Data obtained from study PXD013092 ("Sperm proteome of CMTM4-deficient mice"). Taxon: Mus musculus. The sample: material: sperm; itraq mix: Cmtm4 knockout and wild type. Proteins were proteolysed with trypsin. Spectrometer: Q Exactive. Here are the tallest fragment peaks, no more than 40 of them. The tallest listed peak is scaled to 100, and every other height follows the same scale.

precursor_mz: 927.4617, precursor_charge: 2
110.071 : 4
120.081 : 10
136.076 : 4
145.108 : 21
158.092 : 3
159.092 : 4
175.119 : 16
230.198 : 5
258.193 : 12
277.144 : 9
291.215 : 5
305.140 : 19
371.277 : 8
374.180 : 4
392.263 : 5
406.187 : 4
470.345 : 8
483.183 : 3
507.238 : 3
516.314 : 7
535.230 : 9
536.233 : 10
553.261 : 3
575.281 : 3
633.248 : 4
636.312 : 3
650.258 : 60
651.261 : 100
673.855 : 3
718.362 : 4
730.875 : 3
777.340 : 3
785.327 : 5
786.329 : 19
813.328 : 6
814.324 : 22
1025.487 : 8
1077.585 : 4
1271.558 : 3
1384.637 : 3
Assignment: (itraq4)-ISDDSDFQWLSQLR [0.90]
PTMs: an iTRAQ 4-plex tag on the N-terminus; Molecular formula: C79[13C]3H124N21[15N]O27; Calculated mass: 1852.9077 Da; Precursor error: +0.6 ppm; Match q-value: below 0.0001; Order not fixed by the main ion series: S2-D4, S5-D6, F7-L13
Labelled peaks:
mz,ion
145.108,intact tag
175.119,y1
258.193,b1
120.081,F immonium
230.198,a1
1077.585,y8
159.092,W immonium
158.092,y1-NH3
575.281,b4
777.340,b6